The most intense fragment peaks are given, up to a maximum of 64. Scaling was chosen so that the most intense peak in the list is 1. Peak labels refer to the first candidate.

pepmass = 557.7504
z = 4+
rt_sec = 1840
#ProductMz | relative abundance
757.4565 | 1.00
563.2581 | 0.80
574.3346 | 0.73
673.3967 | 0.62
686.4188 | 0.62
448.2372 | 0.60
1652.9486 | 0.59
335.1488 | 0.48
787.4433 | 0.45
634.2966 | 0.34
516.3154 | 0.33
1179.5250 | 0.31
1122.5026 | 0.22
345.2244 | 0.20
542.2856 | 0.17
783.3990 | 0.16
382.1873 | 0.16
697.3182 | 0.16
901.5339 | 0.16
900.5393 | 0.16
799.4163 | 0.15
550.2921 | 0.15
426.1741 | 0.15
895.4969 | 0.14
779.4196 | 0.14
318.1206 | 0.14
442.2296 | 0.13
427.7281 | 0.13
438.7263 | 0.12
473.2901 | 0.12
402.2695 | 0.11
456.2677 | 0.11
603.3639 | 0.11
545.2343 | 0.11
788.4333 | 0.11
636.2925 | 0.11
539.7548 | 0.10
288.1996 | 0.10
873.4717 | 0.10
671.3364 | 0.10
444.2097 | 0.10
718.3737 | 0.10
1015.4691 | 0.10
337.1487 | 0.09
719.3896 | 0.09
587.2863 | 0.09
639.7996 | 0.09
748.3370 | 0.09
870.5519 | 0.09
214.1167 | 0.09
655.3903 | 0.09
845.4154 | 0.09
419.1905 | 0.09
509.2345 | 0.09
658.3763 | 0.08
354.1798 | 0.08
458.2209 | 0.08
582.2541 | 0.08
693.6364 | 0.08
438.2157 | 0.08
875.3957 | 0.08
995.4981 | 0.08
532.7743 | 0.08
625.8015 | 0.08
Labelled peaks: 335.15: y2+ +C[Carbamidomethyl]R; 448.24: y3+ +I; 563.26: y4+ +D; 634.30: y5+ +A; 748.34: y6+ +N; 1122.50: b9+; 1179.53: b10+ +G; 639.80: b11++ +V; 697.32: b12++ +D; 318.12: y2-NH3+; 545.23: y10-NH3++; 419.19: int FGVD
Candidate: AKHDYMQTFGVDSNADIC[Carbamidomethyl]R
Match probability: 99%
PTMs: carbamidomethylation on C18
Chemical formula: C93H142N28O32S2
Theoretical neutral mass: 2226.9786 Da
Precursor error: -2.8 ppm
Source protein: Ribonucleoside-diphosphate reductase subunit beta (CCNA_00261, A0A0H3C4U9)
Protein positions: 139-157
Organism: Caulobacter vibrioides
Observed mass: 2226.972 Da
Order taken from the database: A1-F9, C18-R19

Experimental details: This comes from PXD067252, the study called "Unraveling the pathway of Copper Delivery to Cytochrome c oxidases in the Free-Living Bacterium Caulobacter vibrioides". This one is from Caulobacter vibrioides NA1000. Sample details: strain: NA1000; material: whole cells. Cleavage enzyme: trypsin. MS instrument: timsTOF Pro.